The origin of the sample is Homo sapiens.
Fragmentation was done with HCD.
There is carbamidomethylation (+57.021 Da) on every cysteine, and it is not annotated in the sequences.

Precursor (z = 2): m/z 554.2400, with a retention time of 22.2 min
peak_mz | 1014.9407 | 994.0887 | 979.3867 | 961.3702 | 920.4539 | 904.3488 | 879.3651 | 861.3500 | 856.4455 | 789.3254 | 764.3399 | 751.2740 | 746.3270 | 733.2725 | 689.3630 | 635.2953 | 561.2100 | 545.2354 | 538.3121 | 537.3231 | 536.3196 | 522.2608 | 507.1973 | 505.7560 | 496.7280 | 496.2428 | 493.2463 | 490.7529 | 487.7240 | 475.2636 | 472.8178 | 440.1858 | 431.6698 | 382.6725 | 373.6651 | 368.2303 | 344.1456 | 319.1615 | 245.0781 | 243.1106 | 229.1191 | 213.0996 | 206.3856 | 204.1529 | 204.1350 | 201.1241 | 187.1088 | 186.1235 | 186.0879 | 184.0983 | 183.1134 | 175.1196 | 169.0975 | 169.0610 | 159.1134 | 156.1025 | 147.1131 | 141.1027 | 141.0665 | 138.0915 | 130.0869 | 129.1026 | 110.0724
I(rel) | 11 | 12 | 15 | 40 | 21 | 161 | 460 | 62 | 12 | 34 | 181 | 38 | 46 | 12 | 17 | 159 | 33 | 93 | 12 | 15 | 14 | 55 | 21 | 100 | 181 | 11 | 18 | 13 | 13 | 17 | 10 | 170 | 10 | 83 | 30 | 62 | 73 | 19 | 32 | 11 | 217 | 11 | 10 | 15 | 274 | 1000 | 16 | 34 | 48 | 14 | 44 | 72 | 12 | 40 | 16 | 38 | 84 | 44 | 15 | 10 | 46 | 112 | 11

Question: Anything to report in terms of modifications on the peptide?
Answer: Modified: yes (deamidation on Q4).

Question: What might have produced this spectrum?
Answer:
1. DLDQ[Deamidated]CRDGK (0.99)

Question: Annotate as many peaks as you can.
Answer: {"y1-H2O": 129.1026, "y1-NH3": 130.0869, "y1": 147.1131, "y2-H2O": 186.1235, "y2-NH3": 187.1088, "a2": 201.1241, "y2": 204.1350, "b2": 229.1191, "internal DQ[Deamidated]": 245.0781, "y3": 319.1615, "b3": 344.1456, "y6-H2O++": 373.6651, "y6++": 382.6725, "y7-NH3++": 431.6698, "y7++": 440.1858, "y4": 475.2636, "y8-H2O++": 487.7240, "y8++": 496.7280, "precursor-H2O++": 545.2354, "internal DQ[Deamidated]CR": 561.2100, "y5": 635.2953, "y6-H2O": 746.3270, "y6": 764.3399, "b6": 789.3254, "y7-H2O": 861.3500, "y7": 879.3651, "b7": 904.3488, "b8": 961.3702}

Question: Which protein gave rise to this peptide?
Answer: Protein S100-A10 (S100A10, P60903), residues 58 to 66.